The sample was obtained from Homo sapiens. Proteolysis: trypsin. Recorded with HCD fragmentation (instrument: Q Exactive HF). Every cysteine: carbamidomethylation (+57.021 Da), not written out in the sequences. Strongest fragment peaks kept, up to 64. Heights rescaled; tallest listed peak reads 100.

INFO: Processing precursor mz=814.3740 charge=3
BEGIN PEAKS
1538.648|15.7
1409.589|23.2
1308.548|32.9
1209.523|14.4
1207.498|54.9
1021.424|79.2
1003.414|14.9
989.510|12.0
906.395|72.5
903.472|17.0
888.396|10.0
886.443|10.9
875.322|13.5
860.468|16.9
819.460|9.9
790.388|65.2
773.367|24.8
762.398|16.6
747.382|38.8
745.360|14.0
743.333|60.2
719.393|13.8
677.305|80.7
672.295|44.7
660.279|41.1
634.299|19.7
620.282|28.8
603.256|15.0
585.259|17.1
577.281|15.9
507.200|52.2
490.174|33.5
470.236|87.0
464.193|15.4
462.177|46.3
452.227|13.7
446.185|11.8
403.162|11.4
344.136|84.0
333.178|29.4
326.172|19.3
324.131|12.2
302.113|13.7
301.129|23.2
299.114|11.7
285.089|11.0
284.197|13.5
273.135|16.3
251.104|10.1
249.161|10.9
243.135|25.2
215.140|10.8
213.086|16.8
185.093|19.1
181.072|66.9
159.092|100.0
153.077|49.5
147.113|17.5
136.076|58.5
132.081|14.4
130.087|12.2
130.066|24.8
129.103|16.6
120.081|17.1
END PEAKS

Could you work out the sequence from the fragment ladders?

Since the precursor at m/z 814.3740 has charge 3+, its neutral mass is 2440.100 Da.

Stepping through the y ions from the C-terminus, beginning from water plus a proton (19.018):
y1 147.113: +128.095 = K
y? 333.178: +186.065 = a gap consistent with W, or A + D, or E + G
y? 470.236: +137.058 = H
y? 585.259: +115.023 = D
y? 672.295: +87.036 = S
y? 743.333: +71.038 = A
y? 906.395: +163.062 = Y
y? 1021.424: +115.029 = D
y? 1207.498: +186.074 = W
y? 1308.548: +101.050 = T
y? 1409.589: +101.041 = T
y? 1538.648: +129.059 = E
Going from the last y ion to the whole peptide (MH+): 902.46 = an unread stretch

b series read N-terminus first; origin at a proton (1.007):
b1 181.072: +180.065 = H with the terminal +43.01
b2 344.136: +163.064 = Y
b3 507.200: +163.064 = Y
b4 620.282: +113.082 = L/I
b5 677.305: +57.023 = G
b6 790.388: +113.083 = L/I
b7 903.472: +113.084 = L/I

These singly charged ions give only part of the sequence: (+43.01)-HYYLGLLETTWDYASDH[186.065]K. Any L could be I.

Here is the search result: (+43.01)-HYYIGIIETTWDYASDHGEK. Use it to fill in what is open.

Gap 186.065 -> GE (186.064)
Calculated mass 2440.097 Da; observed 2440.100 Da.

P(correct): 0.90
Peak assignments: imm W = 159.092; y4 = 470.236; b2 = 344.136; b5 = 677.305; y9 = 1021.424; y8 = 906.395; b1 = 181.072; b6 = 790.388; y7 = 743.333; imm Y = 136.076; y10 = 1207.498; b3 = 507.200; a1 = 153.077; y6 = 672.295; y11 = 1308.548; y3 = 333.178; b4 = 620.282; internal IE = 243.135; y2-17^2+ = 130.066; y12 = 1409.589; y1 = 147.113; y5 = 585.259; b7 = 903.472; a6 = 762.398; y1-18 = 129.103; y13 = 1538.648; y9-18 = 1003.414; internal WD = 302.113; y4-18 = 452.227; internal IGI = 284.197; y1-17 = 130.087; internal HGE = 324.131; internal TWD = 403.162; internal IE-28 = 215.140